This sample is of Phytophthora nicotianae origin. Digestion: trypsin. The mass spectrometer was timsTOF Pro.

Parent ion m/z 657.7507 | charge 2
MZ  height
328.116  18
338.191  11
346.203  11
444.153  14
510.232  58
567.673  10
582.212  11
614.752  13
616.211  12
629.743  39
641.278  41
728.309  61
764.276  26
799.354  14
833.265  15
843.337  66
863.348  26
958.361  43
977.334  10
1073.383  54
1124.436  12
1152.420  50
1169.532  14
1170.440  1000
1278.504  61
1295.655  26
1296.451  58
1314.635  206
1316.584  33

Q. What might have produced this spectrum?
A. GSPDDN(deam)SMGDYR (confident)

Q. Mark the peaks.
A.
| m/z | ion |
|---|---|
| 1170.44 | y10 |
| 843.34 | y7 |
| 728.31 | y6 |
| 510.23 | y4 |
| 1073.38 | y9 |
| 1152.42 | y10-H2O |
| 958.36 | y8 |
| 641.28 | y5 |
| 328.12 | internal PDD |
| 338.19 | y2 |
| 977.33 | b10 |

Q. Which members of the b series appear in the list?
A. b10.

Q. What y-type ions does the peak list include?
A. y2, y4, y5, y6, y7, y8, y9 and y10.

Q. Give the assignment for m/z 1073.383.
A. Peak at m/z 1073.383, assigned y9: the last 9 residues (DDNSMGDYR), charge 1+.